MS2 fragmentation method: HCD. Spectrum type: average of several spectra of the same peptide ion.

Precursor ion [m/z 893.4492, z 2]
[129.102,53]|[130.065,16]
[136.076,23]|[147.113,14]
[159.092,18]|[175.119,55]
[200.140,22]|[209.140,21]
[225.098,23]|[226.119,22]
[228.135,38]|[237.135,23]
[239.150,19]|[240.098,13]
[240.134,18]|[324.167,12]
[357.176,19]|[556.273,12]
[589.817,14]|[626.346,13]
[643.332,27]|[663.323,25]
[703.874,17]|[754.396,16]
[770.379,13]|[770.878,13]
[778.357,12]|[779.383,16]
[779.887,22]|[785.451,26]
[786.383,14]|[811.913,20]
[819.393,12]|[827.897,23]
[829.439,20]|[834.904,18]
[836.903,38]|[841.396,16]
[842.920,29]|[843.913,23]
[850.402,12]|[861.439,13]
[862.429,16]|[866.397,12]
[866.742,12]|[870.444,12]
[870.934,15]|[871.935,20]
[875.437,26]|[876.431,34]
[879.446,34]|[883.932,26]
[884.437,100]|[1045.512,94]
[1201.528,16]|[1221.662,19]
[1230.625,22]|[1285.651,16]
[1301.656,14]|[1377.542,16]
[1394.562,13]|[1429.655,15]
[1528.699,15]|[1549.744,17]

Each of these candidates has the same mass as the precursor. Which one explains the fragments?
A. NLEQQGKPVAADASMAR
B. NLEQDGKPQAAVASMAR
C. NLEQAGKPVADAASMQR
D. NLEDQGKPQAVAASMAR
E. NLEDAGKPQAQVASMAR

Answer: C, NLEQAGKPVADAASMQR. Series b and y, matched ions: 6 for A, 6 for B, 10 for C, 5 for D and 5 for E.

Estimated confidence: firm
Fragment assignments:
  175.119 y1
  200.140 a2
  228.135 b2
  357.176 b3
  556.273 b5
  663.323 y6
  770.878 y15-18(2+)
  778.357 y7
  779.887 y15(2+)
  884.437 precursor-18(2+)
  1045.512 y10
  1230.625 y12
  1301.656 y13